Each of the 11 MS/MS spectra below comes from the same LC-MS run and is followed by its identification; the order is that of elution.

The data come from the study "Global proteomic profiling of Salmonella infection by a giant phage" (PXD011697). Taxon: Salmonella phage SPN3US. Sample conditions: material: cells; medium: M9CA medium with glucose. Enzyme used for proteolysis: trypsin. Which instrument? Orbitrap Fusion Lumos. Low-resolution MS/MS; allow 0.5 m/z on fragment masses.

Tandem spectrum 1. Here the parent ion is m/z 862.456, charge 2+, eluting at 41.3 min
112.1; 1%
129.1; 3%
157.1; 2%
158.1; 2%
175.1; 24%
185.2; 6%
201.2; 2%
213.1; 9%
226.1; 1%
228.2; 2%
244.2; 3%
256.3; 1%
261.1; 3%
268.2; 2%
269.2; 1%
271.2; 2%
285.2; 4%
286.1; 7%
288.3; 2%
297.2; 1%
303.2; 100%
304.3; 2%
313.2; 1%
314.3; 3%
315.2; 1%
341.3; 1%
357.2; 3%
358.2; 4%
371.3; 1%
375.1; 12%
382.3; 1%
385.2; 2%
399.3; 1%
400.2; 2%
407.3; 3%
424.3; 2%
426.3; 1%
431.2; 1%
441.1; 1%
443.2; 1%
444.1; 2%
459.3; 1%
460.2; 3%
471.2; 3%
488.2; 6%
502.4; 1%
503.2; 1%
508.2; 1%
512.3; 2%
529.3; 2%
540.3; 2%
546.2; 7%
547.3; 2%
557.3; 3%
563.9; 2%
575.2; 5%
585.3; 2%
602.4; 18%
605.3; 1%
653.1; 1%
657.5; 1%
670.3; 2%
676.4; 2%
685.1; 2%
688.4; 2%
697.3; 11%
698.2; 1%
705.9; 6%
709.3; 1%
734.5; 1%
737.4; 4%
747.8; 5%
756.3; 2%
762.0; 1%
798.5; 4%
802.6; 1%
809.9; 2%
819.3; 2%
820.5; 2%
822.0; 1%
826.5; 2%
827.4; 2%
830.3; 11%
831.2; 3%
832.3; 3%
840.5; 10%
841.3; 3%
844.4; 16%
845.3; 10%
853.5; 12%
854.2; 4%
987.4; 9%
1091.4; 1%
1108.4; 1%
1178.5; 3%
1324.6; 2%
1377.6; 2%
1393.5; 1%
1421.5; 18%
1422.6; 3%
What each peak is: 158.1 y1-NH3+; 175.1 y1+; 185.2 a2+; 213.1 b2+; 285.2 y2-H2O+; 303.2 y2+; 314.3 b3+; 400.2 y3-H2O+; 546.2 y5+; 547.3 y5+ 13C; 705.9 y14++; 737.4 b7+; 756.3 y15++; 853.5 prec-H2O++; 987.4 y10+; 1178.5 b12+; 1421.5 b15+; 1422.6 b15+ 13C
Proposed peptide: LVTPGIRPAGSEAGDQR
Probability correct: 99%
Modified residues: none | Bonds covered: 6 of 16 | Measured neutral mass: 1722.897 Da | Order not fixed by the main ion series: L1-V2, P4-R7, P8-E12, A13-D15

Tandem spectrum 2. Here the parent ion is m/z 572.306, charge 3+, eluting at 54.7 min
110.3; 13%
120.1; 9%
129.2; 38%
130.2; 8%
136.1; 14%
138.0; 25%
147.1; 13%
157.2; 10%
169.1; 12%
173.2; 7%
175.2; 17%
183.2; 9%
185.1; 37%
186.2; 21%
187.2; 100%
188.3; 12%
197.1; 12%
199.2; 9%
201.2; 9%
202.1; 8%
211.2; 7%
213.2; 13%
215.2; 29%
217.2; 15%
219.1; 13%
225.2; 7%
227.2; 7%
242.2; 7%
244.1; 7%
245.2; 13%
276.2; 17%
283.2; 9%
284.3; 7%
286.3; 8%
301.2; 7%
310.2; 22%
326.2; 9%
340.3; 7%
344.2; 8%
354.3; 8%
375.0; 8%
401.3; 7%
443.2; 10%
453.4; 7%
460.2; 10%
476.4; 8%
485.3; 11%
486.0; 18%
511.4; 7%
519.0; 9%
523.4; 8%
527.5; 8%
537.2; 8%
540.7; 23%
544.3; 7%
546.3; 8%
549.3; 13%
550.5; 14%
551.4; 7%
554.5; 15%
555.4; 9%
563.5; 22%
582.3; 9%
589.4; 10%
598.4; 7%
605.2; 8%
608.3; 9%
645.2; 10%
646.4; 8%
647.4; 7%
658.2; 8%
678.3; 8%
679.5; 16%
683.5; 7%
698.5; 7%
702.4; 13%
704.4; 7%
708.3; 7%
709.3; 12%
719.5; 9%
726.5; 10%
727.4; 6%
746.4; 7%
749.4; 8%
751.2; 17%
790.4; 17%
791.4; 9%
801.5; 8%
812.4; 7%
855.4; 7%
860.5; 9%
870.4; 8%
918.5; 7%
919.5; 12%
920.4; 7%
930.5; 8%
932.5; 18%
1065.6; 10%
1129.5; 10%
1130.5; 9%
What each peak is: 129.2 y1-H2O+; 147.1 y1+; 187.2 a2+; 197.1 b2-H2O+; 215.2 b2+; 276.2 y2-H2O+; 286.3 b3+; 401.3 b4+; 460.2 y8++; 537.2 y4+; 554.5 b11++; 608.3 y5+; 658.2 y12++; 683.5 b7+; 709.3 y6+; 751.2 y14++; 919.5 y8+; 920.4 y8+ 13C; 1129.5 y10+; 1130.5 y10+ 13C
Proposed peptide: TLADGKPLPLTADQM[+15.9949]K
Probability correct: 99%
Modified residues: oxidation on M15 | Bonds covered: 10 of 15 | Measured neutral mass: 1713.896 Da | Order not fixed by the main ion series: T1-L2, G5-K6, P9-L10, D13-M15

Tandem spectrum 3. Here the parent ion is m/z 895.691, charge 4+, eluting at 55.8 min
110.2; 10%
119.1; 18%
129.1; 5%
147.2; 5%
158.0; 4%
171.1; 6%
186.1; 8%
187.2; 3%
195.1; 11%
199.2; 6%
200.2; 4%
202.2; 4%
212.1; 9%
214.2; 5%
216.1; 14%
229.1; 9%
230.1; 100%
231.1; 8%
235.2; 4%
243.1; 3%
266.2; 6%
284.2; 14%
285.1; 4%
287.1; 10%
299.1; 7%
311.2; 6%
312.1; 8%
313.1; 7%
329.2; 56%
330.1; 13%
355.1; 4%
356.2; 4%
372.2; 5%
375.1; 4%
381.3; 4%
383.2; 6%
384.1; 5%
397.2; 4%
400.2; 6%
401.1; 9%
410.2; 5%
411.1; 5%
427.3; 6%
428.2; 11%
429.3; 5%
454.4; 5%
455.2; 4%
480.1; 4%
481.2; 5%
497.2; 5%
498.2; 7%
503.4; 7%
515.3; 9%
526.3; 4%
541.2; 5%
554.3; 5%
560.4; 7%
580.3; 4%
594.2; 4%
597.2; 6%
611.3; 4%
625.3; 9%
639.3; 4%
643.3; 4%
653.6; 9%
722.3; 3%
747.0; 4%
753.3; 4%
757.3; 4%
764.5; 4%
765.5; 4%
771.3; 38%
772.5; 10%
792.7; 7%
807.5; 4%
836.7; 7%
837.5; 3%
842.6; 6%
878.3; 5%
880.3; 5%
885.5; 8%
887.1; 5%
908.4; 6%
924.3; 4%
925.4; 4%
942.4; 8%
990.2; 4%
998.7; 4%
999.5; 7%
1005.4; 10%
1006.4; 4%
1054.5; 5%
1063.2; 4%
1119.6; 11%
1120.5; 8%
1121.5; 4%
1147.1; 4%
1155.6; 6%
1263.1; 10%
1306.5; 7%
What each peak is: 110.2 imm(H); 129.1 y1-H2O+; 147.2 y1+; 202.2 a2+; 212.1 b2-H2O+; 230.1 b2+; 266.2 y2-H2O+; 284.2 y2+; 311.2 b3-H2O+; 312.1 b3-NH3+; 329.2 b3+; 397.2 y3+; 410.2 b4-H2O+; 428.2 b4+; 639.3 b6-NH3+; 653.6 y11++; 757.3 b7+; 771.3 y6+; 772.5 y6+ 13C; 885.5 y16++; 908.4 y7+; 942.4 b9+; 1005.4 y8+; 1006.4 y8+ 13C; 1063.2 y19++; 1119.6 y9+; 1120.5 y9+ 13C; 1155.6 y21++; 1263.1 y23++
Proposed peptide: TQVVNNTNAISQANQNLANHAAADNPHPNYLHK
Probability correct: 99%
Modified residues: none | Bonds covered: 17 of 32 | Organism: Salmonella phage | Measured neutral mass: 3578.735 Da | Order not fixed by the main ion series: T1-Q2, N5-T7, N8-A9, S11-Q12, A13-N14, Q15-L17, A18-A22, A23-D24, P28-Y30

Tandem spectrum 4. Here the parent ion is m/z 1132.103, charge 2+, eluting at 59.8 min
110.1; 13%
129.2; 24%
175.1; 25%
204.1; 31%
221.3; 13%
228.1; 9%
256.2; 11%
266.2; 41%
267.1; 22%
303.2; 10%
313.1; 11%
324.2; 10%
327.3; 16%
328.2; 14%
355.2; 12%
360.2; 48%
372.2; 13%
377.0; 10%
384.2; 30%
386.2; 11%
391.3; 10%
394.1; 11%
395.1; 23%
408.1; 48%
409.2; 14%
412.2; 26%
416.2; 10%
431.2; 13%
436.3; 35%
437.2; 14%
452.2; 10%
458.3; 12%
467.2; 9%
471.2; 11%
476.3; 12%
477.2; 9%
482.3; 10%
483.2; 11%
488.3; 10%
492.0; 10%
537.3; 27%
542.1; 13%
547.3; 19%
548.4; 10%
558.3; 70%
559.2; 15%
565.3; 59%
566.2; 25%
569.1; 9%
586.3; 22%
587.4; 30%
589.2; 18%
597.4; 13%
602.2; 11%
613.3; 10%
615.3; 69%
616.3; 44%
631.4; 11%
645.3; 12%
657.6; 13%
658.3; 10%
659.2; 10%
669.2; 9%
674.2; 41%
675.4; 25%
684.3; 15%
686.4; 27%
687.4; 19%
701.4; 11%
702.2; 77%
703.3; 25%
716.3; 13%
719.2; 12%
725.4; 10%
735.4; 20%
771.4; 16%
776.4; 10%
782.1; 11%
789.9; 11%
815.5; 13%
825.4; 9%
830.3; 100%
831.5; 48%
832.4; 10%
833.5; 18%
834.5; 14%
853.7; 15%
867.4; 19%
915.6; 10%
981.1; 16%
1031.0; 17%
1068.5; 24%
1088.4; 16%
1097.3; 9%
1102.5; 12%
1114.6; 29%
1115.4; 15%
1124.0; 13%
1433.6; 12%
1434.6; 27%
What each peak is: 110.1 imm(H); 204.1 y2+; 303.2 y3+; 360.2 y4+; 436.3 b5+; 537.3 a6+; 547.3 b6-H2O+ or y11++; 558.3 y6+; 559.2 y6+ 13C; 565.3 b6+; 566.2 b6+ 13C; 615.3 y7+; 674.2 a7+; 684.3 b7-H2O+; 686.4 y8+; 702.2 b7+; 703.3 b7+ 13C; 830.3 b8+; 831.5 b8+ 13C; 833.5 y9+
Proposed peptide: AGLGHEHKPVGSFLFAGPTGVGK
Probability correct: 99%
Modified residues: none | Bonds covered: 11 of 22 | Measured neutral mass: 2262.191 Da | Order not fixed by the main ion series: A1-H5, P9-L14, P18-T19, G22-K23

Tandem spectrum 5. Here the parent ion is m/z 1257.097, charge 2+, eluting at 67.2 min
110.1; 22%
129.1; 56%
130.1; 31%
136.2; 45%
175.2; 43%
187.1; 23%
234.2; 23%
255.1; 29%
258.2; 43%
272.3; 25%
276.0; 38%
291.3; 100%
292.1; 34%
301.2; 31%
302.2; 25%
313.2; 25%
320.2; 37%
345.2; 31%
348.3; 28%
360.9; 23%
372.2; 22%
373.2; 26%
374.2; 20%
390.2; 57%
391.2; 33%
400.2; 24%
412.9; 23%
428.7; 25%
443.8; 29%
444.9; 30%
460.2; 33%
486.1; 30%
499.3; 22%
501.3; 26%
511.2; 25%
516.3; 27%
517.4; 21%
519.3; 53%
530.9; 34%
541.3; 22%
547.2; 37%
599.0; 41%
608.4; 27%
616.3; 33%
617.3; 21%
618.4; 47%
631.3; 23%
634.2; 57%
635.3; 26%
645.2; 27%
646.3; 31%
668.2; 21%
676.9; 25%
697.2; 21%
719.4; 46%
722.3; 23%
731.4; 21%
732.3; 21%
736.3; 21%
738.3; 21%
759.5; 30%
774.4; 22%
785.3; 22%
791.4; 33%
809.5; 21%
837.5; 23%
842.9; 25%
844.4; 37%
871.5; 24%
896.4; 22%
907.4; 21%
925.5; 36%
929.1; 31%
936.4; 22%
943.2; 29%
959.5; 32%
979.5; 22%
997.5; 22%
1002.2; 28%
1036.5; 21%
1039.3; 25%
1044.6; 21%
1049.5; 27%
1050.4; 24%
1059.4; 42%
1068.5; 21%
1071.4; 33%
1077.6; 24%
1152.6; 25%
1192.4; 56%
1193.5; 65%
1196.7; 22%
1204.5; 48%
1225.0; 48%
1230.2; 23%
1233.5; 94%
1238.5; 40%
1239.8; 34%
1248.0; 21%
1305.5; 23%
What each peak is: 129.1 y1-H2O+; 187.1 b2+; 234.2 y2+; 291.3 y3+; 372.2 b4+; 373.2 y4-NH3+; 390.2 y4+; 501.3 y5-H2O+; 516.3 b6+; 519.3 y5+; 618.4 y6+; 645.2 b7-H2O+; 719.4 y7+; 896.4 a9+; 907.4 b9-NH3+; 1039.3 b10+; 1049.5 y10+; 1152.6 b11+; 1233.5 y12+; 1248.0 prec-H2O++
Proposed peptide: ADGQSGFNFDLKPSTNDTVEVGSK
Probability correct: 99%
Modified residues: none | Bonds covered: 13 of 23 | Measured neutral mass: 2512.179 Da | Order not fixed by the main ion series: A1-D2, G3-Q4, S5-G6, F7-D10, P13-S14, T15-D17, S23-K24

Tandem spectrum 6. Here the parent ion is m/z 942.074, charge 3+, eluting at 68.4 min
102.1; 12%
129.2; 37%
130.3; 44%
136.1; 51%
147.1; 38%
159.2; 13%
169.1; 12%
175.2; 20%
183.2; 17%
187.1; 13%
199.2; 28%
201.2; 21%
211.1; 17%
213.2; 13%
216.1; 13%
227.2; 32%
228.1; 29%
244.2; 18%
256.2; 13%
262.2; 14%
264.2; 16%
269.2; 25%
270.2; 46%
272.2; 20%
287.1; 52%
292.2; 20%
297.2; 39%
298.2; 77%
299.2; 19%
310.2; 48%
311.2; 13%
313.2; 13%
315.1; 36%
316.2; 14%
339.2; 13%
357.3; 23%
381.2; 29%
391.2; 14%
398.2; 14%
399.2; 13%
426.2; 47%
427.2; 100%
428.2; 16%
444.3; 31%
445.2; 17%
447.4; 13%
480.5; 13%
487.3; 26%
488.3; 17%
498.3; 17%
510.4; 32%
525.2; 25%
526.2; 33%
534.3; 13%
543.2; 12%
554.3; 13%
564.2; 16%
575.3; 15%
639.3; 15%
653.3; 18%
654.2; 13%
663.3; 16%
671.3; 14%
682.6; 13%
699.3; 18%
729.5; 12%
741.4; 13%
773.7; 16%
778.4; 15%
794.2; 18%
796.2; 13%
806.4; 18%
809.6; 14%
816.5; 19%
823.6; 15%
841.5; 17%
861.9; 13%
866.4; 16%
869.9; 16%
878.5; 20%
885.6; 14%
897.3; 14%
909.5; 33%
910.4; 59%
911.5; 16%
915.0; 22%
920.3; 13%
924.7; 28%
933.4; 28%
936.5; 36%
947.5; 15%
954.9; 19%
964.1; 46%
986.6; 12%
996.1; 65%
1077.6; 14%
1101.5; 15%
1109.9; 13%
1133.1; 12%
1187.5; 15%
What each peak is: 129.2 y1-H2O+; 136.1 imm(Y); 147.1 y1+; 159.2 imm(W); 287.1 a2+; 292.2 y2-H2O+; 297.2 b2-H2O+; 310.2 y2+; 315.1 b2+; 381.2 y3+; 426.2 b3-H2O+; 427.2 b3-NH3+; 428.2 b3-NH3+ 13C; 444.3 b3+; 510.4 y4+; 525.2 b4-H2O+ or y13+++; 526.2 b4-NH3+; 543.2 b4+; 639.3 y5+; 653.3 b5-H2O+; 671.3 b5+; 729.5 y12++; 806.4 b13++ or a6+; 885.6 y7+; 936.5 prec-H2O+++; 947.5 y16++; 996.1 y17++; 1077.6 y18++
Proposed peptide: QWEVQYPTGYDEDGRDM[+15.9949]VEEAYK
Probability correct: 99%
Modified residues: oxidation on M17 | Bonds covered: 13 of 22 | Organism: Salmonella phage | Measured neutral mass: 2823.200 Da | Order not fixed by the main ion series: Q1-W2, T8-D11, E12-D16, M17-V18

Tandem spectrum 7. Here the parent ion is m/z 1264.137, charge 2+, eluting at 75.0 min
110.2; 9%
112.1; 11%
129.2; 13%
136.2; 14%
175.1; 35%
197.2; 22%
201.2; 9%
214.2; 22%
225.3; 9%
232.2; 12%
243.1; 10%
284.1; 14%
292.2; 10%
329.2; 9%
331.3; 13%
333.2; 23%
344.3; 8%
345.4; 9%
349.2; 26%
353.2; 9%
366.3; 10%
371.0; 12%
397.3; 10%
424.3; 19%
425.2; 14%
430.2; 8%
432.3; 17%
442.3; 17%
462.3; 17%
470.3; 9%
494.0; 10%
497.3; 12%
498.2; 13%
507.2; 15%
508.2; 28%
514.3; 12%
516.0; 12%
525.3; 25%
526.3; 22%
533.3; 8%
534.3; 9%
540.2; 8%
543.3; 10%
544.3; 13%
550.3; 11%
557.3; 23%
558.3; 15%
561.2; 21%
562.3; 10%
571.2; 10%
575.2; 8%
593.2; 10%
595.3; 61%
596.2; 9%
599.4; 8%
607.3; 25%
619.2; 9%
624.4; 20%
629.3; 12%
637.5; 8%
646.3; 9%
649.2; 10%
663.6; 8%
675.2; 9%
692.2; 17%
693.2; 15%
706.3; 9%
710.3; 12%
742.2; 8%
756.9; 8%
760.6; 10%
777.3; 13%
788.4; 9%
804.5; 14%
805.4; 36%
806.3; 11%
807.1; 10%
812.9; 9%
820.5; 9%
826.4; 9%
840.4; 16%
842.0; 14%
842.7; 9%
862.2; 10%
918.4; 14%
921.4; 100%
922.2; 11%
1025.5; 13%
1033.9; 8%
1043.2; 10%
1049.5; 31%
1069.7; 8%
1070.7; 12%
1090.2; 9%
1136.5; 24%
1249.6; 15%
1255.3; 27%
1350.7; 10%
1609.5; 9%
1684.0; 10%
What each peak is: 136.2 imm(Y); 175.1 y1+; 214.2 a2+ or y2-H2O+; 232.2 y2+; 333.2 y3+; 353.2 b3-H2O+; 371.0 b3+; 432.3 y4+; 442.3 b4+; 525.3 b5-H2O+; 543.3 b5+; 595.3 y5+; 596.2 y5+ 13C; 624.4 b6-H2O+; 710.3 y6+; 826.4 b8-H2O+; 842.7 y15++; 921.4 y8+; 922.2 y8+ 13C; 1049.5 y9+; 1136.5 y10+; 1249.6 y11+; 1255.3 prec-H2O++; 1350.7 y12+; 1684.0 y15+
Proposed peptide: QLEATVSDYGLTLSKPNDYVTGR
Probability correct: 99%
Modified residues: none | Bonds covered: 15 of 22 | Organism: Salmonella phage | Measured neutral mass: 2526.259 Da | Order not fixed by the main ion series: Q1-E3, V6-D8, Y9-L11, P16-N17

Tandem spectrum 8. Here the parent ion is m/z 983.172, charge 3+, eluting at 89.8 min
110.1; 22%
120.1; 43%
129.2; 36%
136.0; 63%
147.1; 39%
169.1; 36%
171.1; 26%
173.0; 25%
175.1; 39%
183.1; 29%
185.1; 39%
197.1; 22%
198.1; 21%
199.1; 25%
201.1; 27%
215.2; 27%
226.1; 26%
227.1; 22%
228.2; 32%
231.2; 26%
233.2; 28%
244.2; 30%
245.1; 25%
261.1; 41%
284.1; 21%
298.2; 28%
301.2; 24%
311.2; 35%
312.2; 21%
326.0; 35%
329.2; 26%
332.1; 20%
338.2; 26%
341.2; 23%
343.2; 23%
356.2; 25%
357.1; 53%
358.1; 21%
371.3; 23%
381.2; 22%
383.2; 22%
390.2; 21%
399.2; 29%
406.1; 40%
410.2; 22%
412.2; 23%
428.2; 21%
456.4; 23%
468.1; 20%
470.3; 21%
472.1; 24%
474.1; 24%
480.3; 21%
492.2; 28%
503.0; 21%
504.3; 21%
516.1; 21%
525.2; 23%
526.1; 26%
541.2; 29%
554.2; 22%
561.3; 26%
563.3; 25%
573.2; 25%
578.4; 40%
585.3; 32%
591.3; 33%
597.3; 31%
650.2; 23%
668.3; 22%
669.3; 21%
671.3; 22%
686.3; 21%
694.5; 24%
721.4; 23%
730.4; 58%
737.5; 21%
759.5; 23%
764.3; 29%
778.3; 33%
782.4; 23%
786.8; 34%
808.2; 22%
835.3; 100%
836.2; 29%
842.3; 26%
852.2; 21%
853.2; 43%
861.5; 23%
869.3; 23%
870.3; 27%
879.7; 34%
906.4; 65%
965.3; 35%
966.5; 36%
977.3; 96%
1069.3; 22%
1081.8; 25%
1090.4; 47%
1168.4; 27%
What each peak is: 136.0 imm(Y); 147.1 y1+; 201.1 y2-NH3+; 301.2 y3-H2O+; 406.1 y4+; 492.2 b5+; 563.3 a6+; 578.4 y6+; 591.3 b6+; 730.4 b14++; 778.3 y8+; 786.8 b15++; 835.3 y9+; 836.2 y9+ 13C; 906.4 y10+; 1090.4 y12+
Proposed peptide: AGYSLVVSDRNPEAIADVIAAGAETASTAK
Probability correct: 99%
Modified residues: none | Bonds covered: 11 of 29 | Measured neutral mass: 2946.494 Da | Order not fixed by the main ion series: A1-L5, V7-A14, A16-V18, I19-A20, A23-E24, T25-A26, S27-A29

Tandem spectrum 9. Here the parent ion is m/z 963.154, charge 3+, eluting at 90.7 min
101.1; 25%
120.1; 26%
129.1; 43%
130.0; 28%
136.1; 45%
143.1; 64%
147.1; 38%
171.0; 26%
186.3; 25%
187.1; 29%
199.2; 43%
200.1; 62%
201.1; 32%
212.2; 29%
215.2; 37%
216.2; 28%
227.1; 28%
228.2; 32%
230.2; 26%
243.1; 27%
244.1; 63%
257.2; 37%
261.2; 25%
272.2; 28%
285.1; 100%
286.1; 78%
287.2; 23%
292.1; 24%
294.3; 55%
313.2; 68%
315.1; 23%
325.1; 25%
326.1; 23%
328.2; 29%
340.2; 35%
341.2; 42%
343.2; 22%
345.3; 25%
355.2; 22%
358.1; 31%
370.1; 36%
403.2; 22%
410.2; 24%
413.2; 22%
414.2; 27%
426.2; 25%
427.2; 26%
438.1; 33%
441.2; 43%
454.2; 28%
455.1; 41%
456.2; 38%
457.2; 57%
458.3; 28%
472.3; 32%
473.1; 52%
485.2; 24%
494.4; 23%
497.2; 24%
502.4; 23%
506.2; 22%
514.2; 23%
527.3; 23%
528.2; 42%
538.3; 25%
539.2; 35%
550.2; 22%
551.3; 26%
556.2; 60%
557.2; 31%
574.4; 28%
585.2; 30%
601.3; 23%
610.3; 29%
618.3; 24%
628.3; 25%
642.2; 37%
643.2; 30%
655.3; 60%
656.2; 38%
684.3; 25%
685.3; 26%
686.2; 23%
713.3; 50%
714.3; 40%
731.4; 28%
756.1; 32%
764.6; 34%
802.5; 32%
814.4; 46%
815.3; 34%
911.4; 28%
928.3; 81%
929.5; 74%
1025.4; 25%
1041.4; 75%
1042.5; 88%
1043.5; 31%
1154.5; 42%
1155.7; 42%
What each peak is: 120.1 imm(F); 129.1 y1-H2O+; 136.1 imm(Y); 143.1 b2+; 147.1 y1+; 200.1 b3+; 294.3 y2+; 313.2 b4+; 413.2 a5+; 441.2 b5+; 457.2 y3+; 528.2 y4+; 538.3 b6-H2O+; 556.2 b6+; 642.2 y5+; 655.3 b7+; 713.3 y6+; 814.4 y7+; 911.4 y8-NH3+; 928.3 y8+; 1041.4 y9+; 1154.5 y10+
Proposed peptide: AAGIQDVTYQTDQQTLILNTANAYFK
Probability correct: 99%
Modified residues: none | Bonds covered: 16 of 25 | Measured neutral mass: 2886.440 Da | Order not fixed by the main ion series: T8-L16

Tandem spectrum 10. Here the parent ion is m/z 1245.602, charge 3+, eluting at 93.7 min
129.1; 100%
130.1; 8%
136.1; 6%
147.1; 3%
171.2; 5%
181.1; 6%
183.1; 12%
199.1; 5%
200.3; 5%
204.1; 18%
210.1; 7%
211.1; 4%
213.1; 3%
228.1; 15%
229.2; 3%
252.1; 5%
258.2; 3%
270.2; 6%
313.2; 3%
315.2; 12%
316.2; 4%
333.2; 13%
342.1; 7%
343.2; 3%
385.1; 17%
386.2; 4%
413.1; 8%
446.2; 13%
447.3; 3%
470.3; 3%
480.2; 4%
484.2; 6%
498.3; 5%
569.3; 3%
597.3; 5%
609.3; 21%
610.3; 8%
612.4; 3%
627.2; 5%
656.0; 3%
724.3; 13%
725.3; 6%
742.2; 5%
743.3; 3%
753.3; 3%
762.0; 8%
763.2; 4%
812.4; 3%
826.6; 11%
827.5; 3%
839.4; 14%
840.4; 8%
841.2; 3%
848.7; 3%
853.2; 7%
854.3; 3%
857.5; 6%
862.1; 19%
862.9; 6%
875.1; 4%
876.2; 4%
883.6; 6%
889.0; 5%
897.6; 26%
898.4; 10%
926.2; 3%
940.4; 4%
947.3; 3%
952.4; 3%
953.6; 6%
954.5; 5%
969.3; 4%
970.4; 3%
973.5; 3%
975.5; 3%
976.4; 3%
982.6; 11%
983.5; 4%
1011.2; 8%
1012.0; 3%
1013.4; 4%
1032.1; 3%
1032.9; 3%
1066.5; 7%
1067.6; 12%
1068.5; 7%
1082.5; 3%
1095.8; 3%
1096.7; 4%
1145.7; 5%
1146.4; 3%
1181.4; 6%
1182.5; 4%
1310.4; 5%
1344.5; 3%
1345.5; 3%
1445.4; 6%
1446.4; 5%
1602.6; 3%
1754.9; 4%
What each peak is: 129.1 y1-H2O+; 136.1 imm(Y); 147.1 y1+; 204.1 y2+; 210.1 b2-H2O+; 228.1 b2+; 315.2 y3-H2O+; 333.2 y3+; 446.2 y4+; 447.3 y4+ 13C; 609.3 y5+; 610.3 y5+ 13C; 612.4 b6+; 724.3 y6+; 839.4 y7+; 840.4 y7+ 13C; 975.5 b18++; 1011.2 b19++; 1067.6 b20++; 1145.7 b22++; 1181.4 y10+; 1182.5 y10+ 13C; 1344.5 y11+; 1345.5 y11+ 13C
Proposed peptide: KVPTADLEDDRPSLPDEAALGVTYDNIDDYLEGK
Probability correct: 99%
Modified residues: none | Bonds covered: 15 of 33 | Measured neutral mass: 3733.784 Da | Order not fixed by the main ion series: K1-V2, P3-D6, L7-A18, G21-V22, D25-I27

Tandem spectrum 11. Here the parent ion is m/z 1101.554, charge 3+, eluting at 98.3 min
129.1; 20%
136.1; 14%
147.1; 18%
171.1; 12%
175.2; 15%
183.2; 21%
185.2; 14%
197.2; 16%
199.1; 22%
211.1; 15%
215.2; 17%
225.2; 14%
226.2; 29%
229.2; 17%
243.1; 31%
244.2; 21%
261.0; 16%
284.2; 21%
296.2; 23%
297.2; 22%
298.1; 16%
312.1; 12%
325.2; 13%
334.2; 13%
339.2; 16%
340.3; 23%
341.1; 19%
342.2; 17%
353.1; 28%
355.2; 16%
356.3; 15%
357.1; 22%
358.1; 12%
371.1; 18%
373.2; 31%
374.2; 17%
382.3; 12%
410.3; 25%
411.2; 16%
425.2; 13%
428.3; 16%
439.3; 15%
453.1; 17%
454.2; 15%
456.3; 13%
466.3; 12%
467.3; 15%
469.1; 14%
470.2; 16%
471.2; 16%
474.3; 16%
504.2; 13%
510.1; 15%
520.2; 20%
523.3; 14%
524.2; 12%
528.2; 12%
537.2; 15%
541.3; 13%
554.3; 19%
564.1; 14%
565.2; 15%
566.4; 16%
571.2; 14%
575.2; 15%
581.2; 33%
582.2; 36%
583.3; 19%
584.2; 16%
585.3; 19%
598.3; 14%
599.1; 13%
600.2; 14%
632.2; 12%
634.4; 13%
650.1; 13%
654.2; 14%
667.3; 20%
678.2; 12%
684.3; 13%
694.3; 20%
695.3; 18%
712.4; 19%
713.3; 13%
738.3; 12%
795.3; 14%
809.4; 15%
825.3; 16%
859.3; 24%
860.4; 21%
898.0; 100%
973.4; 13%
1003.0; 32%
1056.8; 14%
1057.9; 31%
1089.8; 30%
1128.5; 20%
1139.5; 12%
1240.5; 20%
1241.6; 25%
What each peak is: 129.1 y1-H2O+; 147.1 y1+; 243.1 b2+; 353.1 b3-H2O+; 355.2 y3-H2O+; 371.1 b3+; 373.2 y3+; 520.2 y4+; 581.2 b5-H2O+; 582.2 b5-NH3+; 694.3 b6-H2O+ or y19+++; 712.4 b6+; 825.3 b7+ or b15++; 859.3 y7+; 973.4 y8+
Proposed peptide: ELQNNILGLMPQAILSAEHGSLNPNQM[+15.9949]PEK
Probability correct: 90%
Modified residues: oxidation on M27 | Bonds covered: 8 of 29 | Measured neutral mass: 3301.640 Da | Order not fixed by the main ion series: E1-L2, N4-I6, L7-L22, P24-Q26, P28-E29